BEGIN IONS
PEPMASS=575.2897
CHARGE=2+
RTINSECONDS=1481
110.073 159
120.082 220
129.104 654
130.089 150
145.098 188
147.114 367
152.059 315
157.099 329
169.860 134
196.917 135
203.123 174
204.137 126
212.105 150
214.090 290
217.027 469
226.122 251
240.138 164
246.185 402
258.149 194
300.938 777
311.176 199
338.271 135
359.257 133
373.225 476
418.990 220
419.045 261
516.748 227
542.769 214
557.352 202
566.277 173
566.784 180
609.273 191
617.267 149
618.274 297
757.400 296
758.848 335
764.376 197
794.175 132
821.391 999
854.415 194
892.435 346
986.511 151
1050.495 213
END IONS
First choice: VGTAGGM(ox)QADVK
Conf.: confident, 99%
Runners-up: none in contention
Formula: C46H80N14O18S; Calculated monoisotopic mass: 1148.5496 Da; Precursor mass error: +13.3 ppm; Protein match: Purine nucleoside phosphorylase DeoD-type (deoD, A0AAW8RFZ7); Protein positions: 88-99; Organism: Carnobacterium divergens; Neutral mass: 1148.565 Da
Annotation: 147.114 y(1) +K; 246.185 y(2) +V; 764.376 y(7); 821.391 y(8) +G; 892.435 y(9) +A; 1050.495 y(11) +GT; 157.099 b(2) +VG; 258.149 b(3) +T; 130.089 y(1)-NH3; 516.748 y(11)-H2O++; 240.138 b(3)-H2O; 311.176 b(4)-H2O; 129.104 a(2); 566.277 prec-H2O++; 566.784 prec-NH3++

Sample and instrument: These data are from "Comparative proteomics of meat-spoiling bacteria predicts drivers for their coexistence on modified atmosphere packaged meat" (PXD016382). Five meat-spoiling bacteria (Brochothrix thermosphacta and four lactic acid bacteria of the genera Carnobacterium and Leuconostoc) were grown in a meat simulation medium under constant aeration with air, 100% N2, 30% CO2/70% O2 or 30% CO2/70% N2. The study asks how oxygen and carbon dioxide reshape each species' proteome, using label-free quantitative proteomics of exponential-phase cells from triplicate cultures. Experimental condition: material: bacterial cells; medium: meat simulation medium; time: exponential growth phase. The digesting enzyme was trypsin. Instrument: Q Exactive HF-X (fragmentation by HCD).